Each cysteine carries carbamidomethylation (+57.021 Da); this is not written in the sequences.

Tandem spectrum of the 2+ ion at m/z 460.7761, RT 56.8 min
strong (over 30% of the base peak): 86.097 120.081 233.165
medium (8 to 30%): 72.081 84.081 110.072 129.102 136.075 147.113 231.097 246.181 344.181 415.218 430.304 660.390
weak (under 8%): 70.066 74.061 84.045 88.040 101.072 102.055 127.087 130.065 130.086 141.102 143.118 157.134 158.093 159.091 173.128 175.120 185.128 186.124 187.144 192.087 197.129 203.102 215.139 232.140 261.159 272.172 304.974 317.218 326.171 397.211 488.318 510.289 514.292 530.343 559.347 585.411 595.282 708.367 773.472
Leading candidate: FLTELAVK
Confidence: very strong, 99%
Calculated monoisotopic mass: 919.5379 Da | Precursor error: -0.2 ppm | Bonds covered: 7 of 7
Assigned peaks:
72.081 → imm. V
74.061 → imm. T
84.045 → imm. E-18
84.081 → imm. K-17
86.097 → imm. L/I
102.055 → imm. E
120.081 → imm. F
129.102 → y1-18
130.086 → y1-17
147.113 → y1
157.134 → int(LA-28)
185.128 → int(LA)
187.144 → int(LT-28)
197.129 → int(LT-18)
203.102 → int(TE-28)
215.139 → int(LT)
231.097 → int(TE)
233.165 → a2
246.181 → y2
261.159 → b2
317.218 → y3
326.171 → int(LTE-18)
344.181 → int(LTE)
415.218 → int(TELA)
430.304 → y4
559.347 → y5
660.390 → y6
773.472 → y7

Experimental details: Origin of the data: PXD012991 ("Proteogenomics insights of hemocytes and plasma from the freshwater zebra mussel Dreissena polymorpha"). The material is from Dreissena polymorpha. The protease used was trypsin. Instrument | Q Exactive.